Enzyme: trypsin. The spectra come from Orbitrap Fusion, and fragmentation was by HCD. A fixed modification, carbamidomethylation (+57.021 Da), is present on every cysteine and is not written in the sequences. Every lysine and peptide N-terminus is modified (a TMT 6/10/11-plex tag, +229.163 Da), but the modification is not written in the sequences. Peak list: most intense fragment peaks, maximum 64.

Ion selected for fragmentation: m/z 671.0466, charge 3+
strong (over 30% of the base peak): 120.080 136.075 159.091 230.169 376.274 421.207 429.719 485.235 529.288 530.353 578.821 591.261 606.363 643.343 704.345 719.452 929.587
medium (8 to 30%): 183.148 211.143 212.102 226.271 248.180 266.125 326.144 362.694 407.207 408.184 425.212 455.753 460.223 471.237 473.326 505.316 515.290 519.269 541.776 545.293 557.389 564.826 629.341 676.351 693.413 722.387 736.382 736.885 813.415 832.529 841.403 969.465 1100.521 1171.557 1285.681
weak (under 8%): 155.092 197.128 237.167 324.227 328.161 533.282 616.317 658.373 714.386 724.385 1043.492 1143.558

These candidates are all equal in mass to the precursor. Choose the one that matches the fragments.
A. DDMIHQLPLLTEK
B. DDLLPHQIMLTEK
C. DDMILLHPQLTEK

The answer is A. b and y ions matched to peaks: 14 for A, 5 for B and 7 for C.

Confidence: very strong, 99%
What each peak is:
704.35: b4
230.17: intact tag
929.59: y6
376.27: y1
485.24: b6^2+
591.26: b3
606.36: y3
421.21: b5^2+
719.45: y4
841.40: b5
460.22: b2
505.32: y2
676.35: a4
541.78: b7^2+
969.47: b6
832.53: y5
324.23: internal LPL